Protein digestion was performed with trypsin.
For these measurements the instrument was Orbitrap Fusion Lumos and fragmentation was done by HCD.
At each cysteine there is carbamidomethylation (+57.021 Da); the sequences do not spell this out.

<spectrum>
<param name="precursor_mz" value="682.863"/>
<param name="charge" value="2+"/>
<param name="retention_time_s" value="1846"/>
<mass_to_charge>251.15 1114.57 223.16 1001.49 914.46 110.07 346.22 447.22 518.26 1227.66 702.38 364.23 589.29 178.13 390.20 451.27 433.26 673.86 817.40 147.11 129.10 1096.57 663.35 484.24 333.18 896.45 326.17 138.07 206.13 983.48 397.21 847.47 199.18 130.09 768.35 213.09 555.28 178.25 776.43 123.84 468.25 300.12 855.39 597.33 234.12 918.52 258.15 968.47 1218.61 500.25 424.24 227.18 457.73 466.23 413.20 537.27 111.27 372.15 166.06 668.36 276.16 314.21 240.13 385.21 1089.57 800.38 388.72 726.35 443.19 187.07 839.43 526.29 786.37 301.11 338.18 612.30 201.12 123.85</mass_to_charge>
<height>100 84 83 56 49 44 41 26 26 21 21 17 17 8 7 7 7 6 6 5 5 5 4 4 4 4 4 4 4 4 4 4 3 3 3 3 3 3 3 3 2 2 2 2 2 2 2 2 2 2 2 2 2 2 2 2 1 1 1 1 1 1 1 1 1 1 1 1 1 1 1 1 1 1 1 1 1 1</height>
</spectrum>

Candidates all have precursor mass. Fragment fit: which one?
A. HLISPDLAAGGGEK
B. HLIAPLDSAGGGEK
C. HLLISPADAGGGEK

Answer: A
The counts of b and y ions that match are 24 for A, 16 for B and 16 for C.

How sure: very strong, 99%
Interpreted peaks: b2 at 251.15 | y12 at 1114.57 | a2 at 223.16 | y11 at 1001.49 | y10 at 914.46 | Imm-H at 110.07 | b3-18 at 346.22 | y5 at 447.22 | y6 at 518.26 | y13 at 1227.66 | y8 at 702.38 | b3 at 364.23 | y7 at 589.29 | y4 at 390.20 | b4 at 451.27 | b4-18 at 433.26 | precursor-18^2+ at 673.86 | y9 at 817.40 | y1 at 147.11 | y1-18 at 129.10 | y12-18 at 1096.57 | b6 at 663.35 | y3 at 333.18 | y10-18 at 896.45 | internal PDL at 326.17 | y11-18 at 983.48 | internal PDLA at 397.21 | b8 at 847.47 | internal LI-28 at 199.18 | y1-17 at 130.09 | internal PD at 213.09 | b7 at 776.43 | internal PDLAA at 468.25 | internal SPD at 300.12 | y2-18 at 258.15 | b13 at 1218.61 | y6-18 at 500.25 | b8^2+ at 424.24 | internal LI at 227.18 | y10^2+ at 457.73 | internal ISPD at 413.20 | y2 at 276.16 | internal LIS at 314.21 | b12 at 1089.57 | y9-17 at 800.38 | b7^2+ at 388.72 | internal GE at 187.07 | internal GGGE at 301.11 | internal IS at 201.12